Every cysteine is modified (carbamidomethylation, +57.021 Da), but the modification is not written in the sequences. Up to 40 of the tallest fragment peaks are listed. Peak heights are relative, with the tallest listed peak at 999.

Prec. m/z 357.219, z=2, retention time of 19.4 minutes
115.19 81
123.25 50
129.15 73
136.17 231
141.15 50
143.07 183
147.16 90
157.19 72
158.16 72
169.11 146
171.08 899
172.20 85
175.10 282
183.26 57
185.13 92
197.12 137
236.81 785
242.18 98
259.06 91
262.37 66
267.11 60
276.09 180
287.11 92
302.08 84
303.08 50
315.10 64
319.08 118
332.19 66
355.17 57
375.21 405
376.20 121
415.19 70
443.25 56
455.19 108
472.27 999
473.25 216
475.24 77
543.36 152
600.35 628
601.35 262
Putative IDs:
- LGAPVTR (99%)
Modifications: none
Monoisotopic mass: 712.4232 Da
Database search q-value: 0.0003
Neutral mass: 712.423 Da
Order taken from the database: none
Peak identities: a(2)+ (143.07) | y(1)-H2O+ (157.19) | b(2)+ (171.08) | y(1)+ (175.10) | y(4)++ (236.81) | b(3)+ (242.18) | y(2)+ (276.09) | y(3)+ (375.21) | y(3)+ isotope (376.20) | y(4)+ (472.27) | y(4)+ isotope (473.25) | y(5)+ (543.36) | y(6)+ (600.35) | y(6)+ isotope (601.35)

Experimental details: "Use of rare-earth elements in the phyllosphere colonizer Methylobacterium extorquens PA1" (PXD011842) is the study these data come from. The sample was obtained from Methylorubrum extorquens PA1. Sample details: strain: PA1; material: bacterial cells. Proteins were cut into peptides with trypsin. Mass spectrometer: Orbitrap Fusion. Fragmentation method: HCD. Fragment masses are of low resolution, good to about 0.5 m/z.